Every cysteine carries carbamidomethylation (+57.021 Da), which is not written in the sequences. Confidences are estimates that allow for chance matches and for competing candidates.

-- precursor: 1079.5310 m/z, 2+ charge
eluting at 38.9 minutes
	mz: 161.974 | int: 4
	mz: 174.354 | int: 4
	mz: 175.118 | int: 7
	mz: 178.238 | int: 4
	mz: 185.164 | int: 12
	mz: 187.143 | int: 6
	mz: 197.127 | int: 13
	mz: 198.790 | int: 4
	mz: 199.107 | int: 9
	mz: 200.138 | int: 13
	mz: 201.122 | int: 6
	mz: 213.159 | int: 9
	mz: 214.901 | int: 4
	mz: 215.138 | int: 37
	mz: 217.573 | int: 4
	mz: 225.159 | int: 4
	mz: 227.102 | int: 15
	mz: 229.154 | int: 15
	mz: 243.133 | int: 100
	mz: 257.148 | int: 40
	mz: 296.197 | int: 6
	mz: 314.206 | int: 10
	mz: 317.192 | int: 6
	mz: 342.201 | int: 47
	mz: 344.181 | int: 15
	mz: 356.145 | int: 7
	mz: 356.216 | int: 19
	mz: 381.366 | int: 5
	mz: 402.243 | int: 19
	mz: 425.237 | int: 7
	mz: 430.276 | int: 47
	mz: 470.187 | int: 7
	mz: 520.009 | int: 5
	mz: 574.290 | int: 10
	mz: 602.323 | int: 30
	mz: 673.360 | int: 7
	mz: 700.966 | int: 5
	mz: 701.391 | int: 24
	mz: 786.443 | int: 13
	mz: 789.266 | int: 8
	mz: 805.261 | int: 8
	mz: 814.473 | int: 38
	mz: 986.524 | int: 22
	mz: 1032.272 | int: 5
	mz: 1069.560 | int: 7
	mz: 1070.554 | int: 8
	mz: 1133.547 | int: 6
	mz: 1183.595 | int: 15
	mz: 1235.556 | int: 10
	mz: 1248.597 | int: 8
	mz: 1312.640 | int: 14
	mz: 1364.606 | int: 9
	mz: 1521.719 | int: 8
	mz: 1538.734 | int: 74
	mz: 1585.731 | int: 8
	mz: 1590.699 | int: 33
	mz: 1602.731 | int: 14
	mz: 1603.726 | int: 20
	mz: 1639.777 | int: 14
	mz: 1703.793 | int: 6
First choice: IEVITPEENM(+15.99)GDIVGDLNR(+28.03)
Confidence: 0.60
Not ruled out: n/a
Observed mass: 2157.047 Da
Peak annotations: 185.164 int(VI-CO) | 199.107 int(TP) | 213.159 int(VI) | 215.138 a2+ | 227.102 int(PE) | 243.133 b2+ | 314.206 a3+ | 317.192 y2+ | 342.201 b3+ | 356.145 int(PEE) | 430.276 y3+ | 470.187 int(PEEN) | 602.323 y5+ | 701.391 y6+ | 814.473 y7+ | 986.524 y9+ | 1069.560 y10-CH4SO+ | 1070.554 y10-CH4SO+ M+1 | 1133.547 y10+ | 1183.595 y11-CH4SO+ | 1312.640 y12-CH4SO+ | 1538.734 b14-H2O+ | 1602.731 y14+ | 1603.726 y14+ M+1 | 1639.777 y15-CH4SO+ | 1703.793 y15+

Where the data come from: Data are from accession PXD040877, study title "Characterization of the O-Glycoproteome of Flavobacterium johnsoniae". Organism of origin: Flavobacterium johnsoniae UW101. The sample: strain: UW101; material: soluble fraction; extract: SDS-PAGE gel bands, trypsin digest. Digestion protease: trypsin. Spectra were acquired on Orbitrap Fusion Lumos.